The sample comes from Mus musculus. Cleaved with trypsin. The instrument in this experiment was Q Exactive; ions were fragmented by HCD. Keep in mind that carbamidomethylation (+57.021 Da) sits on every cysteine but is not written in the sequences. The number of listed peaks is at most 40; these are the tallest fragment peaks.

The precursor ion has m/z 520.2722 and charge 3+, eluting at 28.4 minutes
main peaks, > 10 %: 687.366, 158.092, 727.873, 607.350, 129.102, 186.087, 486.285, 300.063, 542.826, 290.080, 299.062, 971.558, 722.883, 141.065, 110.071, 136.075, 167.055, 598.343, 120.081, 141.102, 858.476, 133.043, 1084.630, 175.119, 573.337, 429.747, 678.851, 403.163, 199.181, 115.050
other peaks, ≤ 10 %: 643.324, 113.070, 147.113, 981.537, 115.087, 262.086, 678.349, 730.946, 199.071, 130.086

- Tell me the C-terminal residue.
  K, that is, lysine.

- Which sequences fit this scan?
  - NACEIIERPSK(gg)K	0.99

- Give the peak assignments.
  - y1-H2O, 129.102
- y1-NH3, 130.086
- C(cam) immonium, 133.043
- y1, 147.113
- a2, 158.092
- b2, 186.087
- internal CE-CO, 262.086
- internal CE, 290.080
- internal CEI, 403.163
- y6++, 429.747
- y7++, 486.285
- y8++, 542.826
- y4, 573.337
- y9-H2O++, 598.343
- y9++, 607.350
- y10-H2O++, 678.349
- y10-NH3++, 678.851
- y10++, 687.366
- y11++, 722.883
- y6, 858.476
- y7, 971.558
- y8, 1084.630